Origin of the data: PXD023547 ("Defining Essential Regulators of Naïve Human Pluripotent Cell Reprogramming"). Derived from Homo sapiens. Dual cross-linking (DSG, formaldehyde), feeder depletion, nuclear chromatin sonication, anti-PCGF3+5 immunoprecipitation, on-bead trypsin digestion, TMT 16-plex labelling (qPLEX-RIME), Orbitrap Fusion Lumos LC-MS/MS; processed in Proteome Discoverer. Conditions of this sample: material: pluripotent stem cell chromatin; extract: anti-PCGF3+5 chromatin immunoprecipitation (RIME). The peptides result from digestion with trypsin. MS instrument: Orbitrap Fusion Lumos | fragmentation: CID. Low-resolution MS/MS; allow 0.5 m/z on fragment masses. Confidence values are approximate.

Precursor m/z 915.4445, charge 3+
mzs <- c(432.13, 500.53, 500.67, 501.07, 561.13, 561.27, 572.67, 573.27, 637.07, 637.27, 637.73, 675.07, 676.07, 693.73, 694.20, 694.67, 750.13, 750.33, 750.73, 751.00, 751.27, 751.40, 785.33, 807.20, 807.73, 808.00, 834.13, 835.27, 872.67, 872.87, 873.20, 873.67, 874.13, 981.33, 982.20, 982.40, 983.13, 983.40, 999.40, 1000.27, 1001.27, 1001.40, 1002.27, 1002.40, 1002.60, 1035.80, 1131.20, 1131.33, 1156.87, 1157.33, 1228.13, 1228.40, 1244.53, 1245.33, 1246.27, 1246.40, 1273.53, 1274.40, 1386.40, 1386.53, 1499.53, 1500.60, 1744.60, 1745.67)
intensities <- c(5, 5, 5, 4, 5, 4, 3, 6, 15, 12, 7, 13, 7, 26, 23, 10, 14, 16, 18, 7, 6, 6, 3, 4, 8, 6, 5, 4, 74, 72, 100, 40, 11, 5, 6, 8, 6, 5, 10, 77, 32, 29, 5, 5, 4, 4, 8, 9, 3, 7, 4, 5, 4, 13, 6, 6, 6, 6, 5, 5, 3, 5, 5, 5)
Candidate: (+304.21)-DQQSAFYEILNMPN(+0.98)LNEEQR
Match probability: 80%
Other contenders: (+304.21)-DQQSAFYEILNMPNLN(+0.98)EEQR [10%]
Same sequence; the site is what is uncertain.
Species: Staphylococcus aureus
Fragment assignments (top candidate): {"432.13": "y3", "500.67": "y8^2", "561.13": "y4", "637.07": "b8^2", "675.07": "y5", "693.73": "b9^2", "750.73": "b10^2", "807.73": "b11^2", "834.13": "b5", "873.20": "b12^2", "981.33": "b6", "1000.27": "y8", "1001.27": "y8 M+1", "1131.33": "y9", "1156.87": "b17^2", "1245.33": "y10", "1246.27": "y10 M+1", "1273.53": "b8", "1274.40": "b8 M+1", "1386.53": "b9", "1499.53": "b10", "1744.60": "b12"}